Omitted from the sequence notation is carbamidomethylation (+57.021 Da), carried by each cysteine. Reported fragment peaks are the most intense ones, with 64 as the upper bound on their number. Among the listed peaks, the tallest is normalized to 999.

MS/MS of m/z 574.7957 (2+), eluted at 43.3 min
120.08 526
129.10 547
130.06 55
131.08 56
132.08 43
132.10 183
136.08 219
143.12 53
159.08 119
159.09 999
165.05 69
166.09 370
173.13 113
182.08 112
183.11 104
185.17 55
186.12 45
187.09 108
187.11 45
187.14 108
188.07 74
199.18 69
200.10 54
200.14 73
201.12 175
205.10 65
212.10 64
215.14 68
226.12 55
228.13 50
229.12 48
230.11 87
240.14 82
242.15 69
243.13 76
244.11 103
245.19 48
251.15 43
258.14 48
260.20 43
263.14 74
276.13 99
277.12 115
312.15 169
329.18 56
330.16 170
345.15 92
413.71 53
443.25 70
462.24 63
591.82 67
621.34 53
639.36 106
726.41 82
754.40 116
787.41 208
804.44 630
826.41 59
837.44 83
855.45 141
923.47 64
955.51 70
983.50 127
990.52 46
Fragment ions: {"y1 +F": 166.09, "y7": 804.44, "y8 +W": 990.52, "b2 +TG": 159.08, "b3 +W": 345.15, "b7": 754.40, "b8 +T": 855.45, "b9 +Q": 983.50, "y2-H2O": 276.13, "y2-NH3": 277.12, "y7-NH3": 787.41, "b8-H2O": 837.44, "a2": 131.08, "a7": 726.41, "a9": 955.51, "internal VT-CO": 173.13, "internal VT-H2O": 183.11, "internal VT": 201.12, "internal TQ-H2O": 212.10, "internal TQ": 230.11, "internal GW": 244.11, "internal GVT": 258.14, "internal VTQ": 329.18, "internal PRGVTQ": 639.36, "F immonium": 120.08, "W immonium": 159.09}
Proposed peptide: TGWPRGVTQF (near certain)
Modifications: none | Theoretical neutral mass: 1147.5774 Da | Explained intensity: 58% | From protein: Cleavage and polyadenylation specificity factor subunit 5 (NUDT21, O43809) | Observed mass: 1147.577 Da

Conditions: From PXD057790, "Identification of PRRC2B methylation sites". The sample material stems from Homo sapiens. Enzymatic digestion was performed using chymotrypsin. Measured on Q Exactive (HCD).